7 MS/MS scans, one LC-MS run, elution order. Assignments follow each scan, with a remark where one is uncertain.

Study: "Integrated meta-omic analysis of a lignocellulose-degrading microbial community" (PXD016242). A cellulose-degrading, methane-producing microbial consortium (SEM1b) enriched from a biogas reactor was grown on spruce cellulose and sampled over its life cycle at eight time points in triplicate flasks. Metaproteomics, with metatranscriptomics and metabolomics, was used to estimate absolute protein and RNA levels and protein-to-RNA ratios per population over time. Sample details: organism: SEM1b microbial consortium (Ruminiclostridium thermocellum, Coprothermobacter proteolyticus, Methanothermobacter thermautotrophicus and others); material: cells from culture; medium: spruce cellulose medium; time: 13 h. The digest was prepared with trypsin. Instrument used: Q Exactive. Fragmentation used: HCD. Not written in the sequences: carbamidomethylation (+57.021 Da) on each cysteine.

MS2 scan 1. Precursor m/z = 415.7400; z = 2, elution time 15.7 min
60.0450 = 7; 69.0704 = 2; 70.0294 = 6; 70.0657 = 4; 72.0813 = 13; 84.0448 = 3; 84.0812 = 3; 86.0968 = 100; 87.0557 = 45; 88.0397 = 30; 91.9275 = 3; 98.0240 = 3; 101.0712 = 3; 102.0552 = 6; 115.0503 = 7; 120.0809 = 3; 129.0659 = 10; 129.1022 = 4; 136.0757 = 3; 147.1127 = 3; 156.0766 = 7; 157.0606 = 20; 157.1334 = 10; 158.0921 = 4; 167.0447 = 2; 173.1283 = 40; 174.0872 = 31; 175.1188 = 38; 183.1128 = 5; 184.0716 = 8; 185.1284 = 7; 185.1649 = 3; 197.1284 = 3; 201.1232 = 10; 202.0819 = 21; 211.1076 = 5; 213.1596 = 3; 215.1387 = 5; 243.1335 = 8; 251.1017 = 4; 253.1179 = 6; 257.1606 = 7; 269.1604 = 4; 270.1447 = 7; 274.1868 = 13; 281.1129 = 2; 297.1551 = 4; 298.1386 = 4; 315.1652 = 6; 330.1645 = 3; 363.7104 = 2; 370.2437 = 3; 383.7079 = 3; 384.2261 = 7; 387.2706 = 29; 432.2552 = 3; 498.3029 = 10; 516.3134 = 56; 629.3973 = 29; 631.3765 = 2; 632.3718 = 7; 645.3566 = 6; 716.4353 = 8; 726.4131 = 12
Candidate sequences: {"NSLELVR": 0.98}
Mass error: -0.4 ppm
Species: Methanothermobacter thermautotrophicus
Ion assignments:
60.0450 = 7 Imm-S; 69.0704 = 2 ?; 70.0294 = 6 ?; 70.0657 = 4 ?; 72.0813 = 13 Imm-V; 84.0448 = 3 Imm-E-H2O; 84.0812 = 3 ?; 86.0968 = 100 Imm-L/I; 87.0557 = 45 a1; 88.0397 = 30 ?; 91.9275 = 3 ?; 98.0240 = 3 ?; 101.0712 = 3 ?; 102.0552 = 6 Imm-E; 115.0503 = 7 ?; 120.0809 = 3 ?; 129.0659 = 10 ?; 129.1022 = 4 ?; 136.0757 = 3 ?; 147.1127 = 3 ?; 156.0766 = 7 ?; 157.0606 = 20 ?; 157.1334 = 10 ?; 158.0921 = 4 y1-NH3; 167.0447 = 2 ?; 173.1283 = 40 int. SL-CO; 174.0872 = 31 a2; 175.1188 = 38 y1; 183.1128 = 5 int. SL-H2O; 184.0716 = 8 b2-H2O; 185.1284 = 7 ?; 185.1649 = 3 int. LV-CO; 197.1284 = 3 ?; 201.1232 = 10 int. SL; 202.0819 = 21 b2; 211.1076 = 5 ?; 213.1596 = 3 int. LV; 215.1387 = 5 int. LE-CO; 243.1335 = 8 int. LE; 251.1017 = 4 ?; 253.1179 = 6 ?; 257.1606 = 7 y2-NH3; 269.1604 = 4 ?; 270.1447 = 7 ?; 274.1868 = 13 y2; 281.1129 = 2 ?; 297.1551 = 4 b3-H2O; 298.1386 = 4 b3-NH3; 315.1652 = 6 b3; 330.1645 = 3 int. SLE; 363.7104 = 2 ?; 370.2437 = 3 y3-NH3; 383.7079 = 3 ?; 384.2261 = 7 ?; 387.2706 = 29 y3; 432.2552 = 3 ?; 498.3029 = 10 y4-H2O; 516.3134 = 56 y4; 629.3973 = 29 y5; 631.3765 = 2 ?; 632.3718 = 7 ?; 645.3566 = 6 ?; 716.4353 = 8 y6; 726.4131 = 12 ?

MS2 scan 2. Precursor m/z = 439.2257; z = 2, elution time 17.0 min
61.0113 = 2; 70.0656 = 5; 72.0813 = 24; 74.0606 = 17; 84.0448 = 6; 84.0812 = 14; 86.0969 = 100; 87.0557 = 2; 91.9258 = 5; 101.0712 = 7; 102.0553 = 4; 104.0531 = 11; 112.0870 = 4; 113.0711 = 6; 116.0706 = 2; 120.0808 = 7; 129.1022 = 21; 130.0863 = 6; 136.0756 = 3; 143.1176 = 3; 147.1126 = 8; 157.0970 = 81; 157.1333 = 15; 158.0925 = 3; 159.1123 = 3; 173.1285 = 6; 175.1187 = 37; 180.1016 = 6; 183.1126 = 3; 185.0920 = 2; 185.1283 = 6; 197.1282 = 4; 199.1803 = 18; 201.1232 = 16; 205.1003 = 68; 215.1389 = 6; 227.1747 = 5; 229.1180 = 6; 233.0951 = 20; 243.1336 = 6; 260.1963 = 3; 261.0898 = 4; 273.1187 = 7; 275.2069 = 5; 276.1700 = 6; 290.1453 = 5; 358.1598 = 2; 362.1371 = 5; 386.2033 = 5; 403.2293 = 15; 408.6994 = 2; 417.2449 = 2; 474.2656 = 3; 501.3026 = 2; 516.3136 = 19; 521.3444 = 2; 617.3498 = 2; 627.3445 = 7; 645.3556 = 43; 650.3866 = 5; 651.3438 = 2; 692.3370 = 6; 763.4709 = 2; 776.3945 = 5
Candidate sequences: {"TMELIDR": 0.75}
Ion assignments:
61.0113 = 2 ?; 70.0656 = 5 ?; 72.0813 = 24 ?; 74.0606 = 17 a1; 84.0448 = 6 Imm-E-H2O; 84.0812 = 14 ?; 86.0969 = 100 Imm-L/I; 87.0557 = 2 ?; 91.9258 = 5 ?; 101.0712 = 7 ?; 102.0553 = 4 Imm-E; 104.0531 = 11 Imm-M; 112.0870 = 4 Imm-R-NH3; 113.0711 = 6 ?; 116.0706 = 2 ?; 120.0808 = 7 ?; 129.1022 = 21 ?; 130.0863 = 6 ?; 136.0756 = 3 ?; 143.1176 = 3 ?; 147.1126 = 8 ?; 157.0970 = 81 ?; 157.1333 = 15 ?; 158.0925 = 3 y1-NH3; 159.1123 = 3 ?; 173.1285 = 6 ?; 175.1187 = 37 y1; 180.1016 = 6 ?; 183.1126 = 3 ?; 185.0920 = 2 ?; 185.1283 = 6 ?; 197.1282 = 4 ?; 199.1803 = 18 int. LI-CO; 201.1232 = 16 int. ID-CO; 205.1003 = 68 a2; 215.1389 = 6 int. EL-CO; 227.1747 = 5 int. LI; 229.1180 = 6 int. ID; 233.0951 = 20 b2; 243.1336 = 6 int. EL; 260.1963 = 3 ?; 261.0898 = 4 int. ME; 273.1187 = 7 y2-NH3; 275.2069 = 5 ?; 276.1700 = 6 ?; 290.1453 = 5 y2; 358.1598 = 2 ?; 362.1371 = 5 b3; 386.2033 = 5 y3-NH3; 403.2293 = 15 y3; 408.6994 = 2 ?; 417.2449 = 2 ?; 474.2656 = 3 ?; 501.3026 = 2 ?; 516.3136 = 19 y4; 521.3444 = 2 ?; 617.3498 = 2 ?; 627.3445 = 7 y5-H2O; 645.3556 = 43 y5; 650.3866 = 5 ?; 651.3438 = 2 ?; 692.3370 = 6 ?; 763.4709 = 2 ?; 776.3945 = 5 y6

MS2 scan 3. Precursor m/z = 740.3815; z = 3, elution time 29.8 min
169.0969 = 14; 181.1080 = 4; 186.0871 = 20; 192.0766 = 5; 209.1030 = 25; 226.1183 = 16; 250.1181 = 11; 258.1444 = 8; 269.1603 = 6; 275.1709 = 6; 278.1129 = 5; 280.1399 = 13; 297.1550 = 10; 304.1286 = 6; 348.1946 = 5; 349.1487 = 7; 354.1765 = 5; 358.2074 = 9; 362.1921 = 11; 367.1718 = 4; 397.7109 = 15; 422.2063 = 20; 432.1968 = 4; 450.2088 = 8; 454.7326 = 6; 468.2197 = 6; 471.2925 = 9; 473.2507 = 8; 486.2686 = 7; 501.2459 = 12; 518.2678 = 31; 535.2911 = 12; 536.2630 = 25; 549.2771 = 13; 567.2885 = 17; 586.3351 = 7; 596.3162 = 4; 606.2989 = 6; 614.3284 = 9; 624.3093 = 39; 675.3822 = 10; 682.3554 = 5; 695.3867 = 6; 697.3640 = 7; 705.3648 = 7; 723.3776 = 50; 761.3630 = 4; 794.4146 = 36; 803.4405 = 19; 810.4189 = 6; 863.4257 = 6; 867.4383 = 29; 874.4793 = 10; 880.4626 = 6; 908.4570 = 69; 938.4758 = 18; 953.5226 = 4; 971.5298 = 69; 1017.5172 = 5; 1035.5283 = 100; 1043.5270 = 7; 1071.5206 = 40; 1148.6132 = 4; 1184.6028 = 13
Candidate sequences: unidentified

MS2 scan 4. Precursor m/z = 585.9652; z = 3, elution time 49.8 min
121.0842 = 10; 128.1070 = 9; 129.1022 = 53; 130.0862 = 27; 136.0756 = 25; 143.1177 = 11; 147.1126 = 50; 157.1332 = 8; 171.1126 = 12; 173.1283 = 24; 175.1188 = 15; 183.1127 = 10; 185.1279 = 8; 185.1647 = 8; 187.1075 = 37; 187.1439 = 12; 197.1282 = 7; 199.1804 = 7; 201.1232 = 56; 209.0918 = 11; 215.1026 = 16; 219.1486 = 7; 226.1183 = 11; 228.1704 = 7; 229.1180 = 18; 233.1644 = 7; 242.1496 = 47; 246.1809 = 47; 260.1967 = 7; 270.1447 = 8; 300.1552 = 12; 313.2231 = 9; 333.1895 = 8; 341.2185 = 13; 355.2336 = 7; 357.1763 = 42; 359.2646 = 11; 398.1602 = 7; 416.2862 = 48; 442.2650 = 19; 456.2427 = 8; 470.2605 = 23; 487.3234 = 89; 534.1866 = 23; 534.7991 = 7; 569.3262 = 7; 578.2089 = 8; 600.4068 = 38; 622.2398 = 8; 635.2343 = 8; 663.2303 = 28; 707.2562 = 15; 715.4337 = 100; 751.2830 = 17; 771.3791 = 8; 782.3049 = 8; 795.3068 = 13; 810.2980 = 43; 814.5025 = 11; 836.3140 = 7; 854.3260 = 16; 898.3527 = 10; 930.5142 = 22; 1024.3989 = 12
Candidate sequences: no confident match

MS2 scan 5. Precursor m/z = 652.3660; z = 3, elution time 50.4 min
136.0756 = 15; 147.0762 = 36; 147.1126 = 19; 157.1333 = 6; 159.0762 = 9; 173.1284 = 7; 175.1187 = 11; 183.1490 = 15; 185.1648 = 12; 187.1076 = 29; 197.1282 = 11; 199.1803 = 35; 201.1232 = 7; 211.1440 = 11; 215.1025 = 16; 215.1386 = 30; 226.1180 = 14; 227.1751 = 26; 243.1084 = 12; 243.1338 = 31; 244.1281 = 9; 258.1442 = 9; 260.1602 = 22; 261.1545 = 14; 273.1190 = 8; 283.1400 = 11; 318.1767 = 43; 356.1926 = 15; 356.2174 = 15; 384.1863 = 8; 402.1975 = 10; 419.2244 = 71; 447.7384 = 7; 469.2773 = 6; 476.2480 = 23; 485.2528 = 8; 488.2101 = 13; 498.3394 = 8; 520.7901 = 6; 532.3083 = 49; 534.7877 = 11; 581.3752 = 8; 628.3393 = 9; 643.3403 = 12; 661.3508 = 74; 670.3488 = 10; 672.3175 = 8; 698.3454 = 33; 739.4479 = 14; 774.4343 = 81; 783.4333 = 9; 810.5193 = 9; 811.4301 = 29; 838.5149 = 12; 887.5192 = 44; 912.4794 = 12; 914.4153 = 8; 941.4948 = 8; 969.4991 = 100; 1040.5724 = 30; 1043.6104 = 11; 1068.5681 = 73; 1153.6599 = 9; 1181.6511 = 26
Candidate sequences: not identified

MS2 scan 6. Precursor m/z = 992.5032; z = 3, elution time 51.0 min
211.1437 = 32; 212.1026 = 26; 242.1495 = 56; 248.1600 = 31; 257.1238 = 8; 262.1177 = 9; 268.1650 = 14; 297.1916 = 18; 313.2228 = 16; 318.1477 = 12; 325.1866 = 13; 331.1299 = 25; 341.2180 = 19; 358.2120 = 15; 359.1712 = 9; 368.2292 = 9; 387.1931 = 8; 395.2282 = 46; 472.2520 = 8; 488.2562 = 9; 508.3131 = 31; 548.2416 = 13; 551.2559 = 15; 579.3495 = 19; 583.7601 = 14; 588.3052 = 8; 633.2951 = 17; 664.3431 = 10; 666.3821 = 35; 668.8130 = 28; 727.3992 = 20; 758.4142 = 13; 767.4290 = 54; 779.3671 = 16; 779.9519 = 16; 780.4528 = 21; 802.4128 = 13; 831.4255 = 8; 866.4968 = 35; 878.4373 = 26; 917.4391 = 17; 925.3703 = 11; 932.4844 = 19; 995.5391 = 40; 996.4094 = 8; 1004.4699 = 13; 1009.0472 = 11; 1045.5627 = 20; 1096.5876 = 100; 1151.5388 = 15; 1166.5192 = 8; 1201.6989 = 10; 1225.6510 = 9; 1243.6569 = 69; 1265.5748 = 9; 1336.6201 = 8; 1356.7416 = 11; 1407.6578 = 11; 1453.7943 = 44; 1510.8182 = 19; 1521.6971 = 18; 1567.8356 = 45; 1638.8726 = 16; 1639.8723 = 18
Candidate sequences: unknown

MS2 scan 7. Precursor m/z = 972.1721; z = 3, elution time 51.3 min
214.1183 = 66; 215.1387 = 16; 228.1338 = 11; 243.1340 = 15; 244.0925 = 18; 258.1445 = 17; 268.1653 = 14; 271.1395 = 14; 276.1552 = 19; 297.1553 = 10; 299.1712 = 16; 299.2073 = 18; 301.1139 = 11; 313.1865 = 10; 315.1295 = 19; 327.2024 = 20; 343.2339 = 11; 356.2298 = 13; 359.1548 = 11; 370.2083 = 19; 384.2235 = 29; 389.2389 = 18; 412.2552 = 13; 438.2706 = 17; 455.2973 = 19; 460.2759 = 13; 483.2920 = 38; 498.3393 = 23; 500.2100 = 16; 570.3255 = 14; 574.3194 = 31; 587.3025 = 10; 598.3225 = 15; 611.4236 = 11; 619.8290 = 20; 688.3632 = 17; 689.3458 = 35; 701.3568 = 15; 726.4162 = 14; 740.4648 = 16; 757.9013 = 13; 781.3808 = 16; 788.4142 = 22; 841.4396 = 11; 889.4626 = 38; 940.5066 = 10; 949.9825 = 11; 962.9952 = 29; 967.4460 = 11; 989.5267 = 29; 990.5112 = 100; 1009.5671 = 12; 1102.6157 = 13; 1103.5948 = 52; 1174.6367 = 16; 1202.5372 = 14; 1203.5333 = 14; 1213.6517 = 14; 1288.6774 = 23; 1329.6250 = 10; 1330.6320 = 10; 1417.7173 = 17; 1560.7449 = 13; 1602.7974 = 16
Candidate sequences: unidentified